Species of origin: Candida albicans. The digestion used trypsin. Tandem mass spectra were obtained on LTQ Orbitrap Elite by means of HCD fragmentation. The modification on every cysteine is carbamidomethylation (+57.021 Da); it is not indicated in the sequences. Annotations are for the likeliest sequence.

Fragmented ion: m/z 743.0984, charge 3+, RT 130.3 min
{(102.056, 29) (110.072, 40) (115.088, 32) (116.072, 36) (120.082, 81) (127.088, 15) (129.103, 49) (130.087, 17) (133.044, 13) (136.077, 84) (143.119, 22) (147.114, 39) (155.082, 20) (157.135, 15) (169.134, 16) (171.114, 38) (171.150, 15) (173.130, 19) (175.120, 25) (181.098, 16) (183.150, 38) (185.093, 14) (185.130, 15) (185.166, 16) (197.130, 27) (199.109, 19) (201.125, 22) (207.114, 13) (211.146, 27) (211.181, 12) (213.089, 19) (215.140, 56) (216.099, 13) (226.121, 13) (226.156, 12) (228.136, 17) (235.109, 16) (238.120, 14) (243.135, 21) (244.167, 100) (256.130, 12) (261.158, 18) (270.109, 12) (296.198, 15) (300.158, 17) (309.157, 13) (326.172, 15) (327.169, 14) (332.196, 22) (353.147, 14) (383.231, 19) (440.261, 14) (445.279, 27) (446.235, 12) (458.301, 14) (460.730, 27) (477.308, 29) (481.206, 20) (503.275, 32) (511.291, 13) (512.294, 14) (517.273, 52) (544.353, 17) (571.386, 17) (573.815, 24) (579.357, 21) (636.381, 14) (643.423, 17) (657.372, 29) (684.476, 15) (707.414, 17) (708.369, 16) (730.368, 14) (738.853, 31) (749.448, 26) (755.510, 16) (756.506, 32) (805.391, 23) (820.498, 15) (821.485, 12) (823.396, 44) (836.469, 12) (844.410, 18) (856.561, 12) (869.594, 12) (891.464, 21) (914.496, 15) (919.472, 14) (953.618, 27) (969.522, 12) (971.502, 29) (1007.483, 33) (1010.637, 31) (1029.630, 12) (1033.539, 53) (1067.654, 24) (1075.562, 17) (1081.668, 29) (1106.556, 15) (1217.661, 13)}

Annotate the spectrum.
147.114 = y(1) +K, 244.167 = y(2) +P, 458.301 = y(4) +TI, 571.386 = y(5) +I, 684.476 = y(6) +I, 755.510 = y(7) +A, 856.561 = y(8) +T, 953.618 = y(9) +P, 477.308 = y(9)^2+, 1010.637 = y(10) +G, 1081.668 = y(11) +A, 708.369 = b(6), 823.396 = b(7) +D, 460.730 = b(8)^2+ +P, 1033.539 = b(9) +L, 517.273 = b(9)^2+, 573.815 = b(10)^2+ +L, 1217.661 = b(11) +A, 129.103 = y(1)-H2O, 130.087 = y(1)-NH3, 226.156 = y(2)-H2O, 226.121 = b(2)-H2O, 326.172 = b(3)-NH3, 805.391 = b(7)-H2O, 238.120 = internal GPT-H2O, 256.130 = internal GPT, 327.169 = internal AGPT, 383.231 = internal PTAI, 481.206 = internal HDLD, 110.072 = imm(H)

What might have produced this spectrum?
DKVHDLDPLLAGPTAIITIPK
Match confidence: near certain, 99%
Other contenders: none
Likely interfering peptide: YGSLHGSVLGLEAVLPDGTVYNSMHSLR, 4+, precursor 743.88. Ions: 175.120 = y(1), 512.294 = y(4), 730.368 = y(6), 844.410 = y(7), 971.502 = b(10), 1007.483 = y(8), 1106.556 = y(9)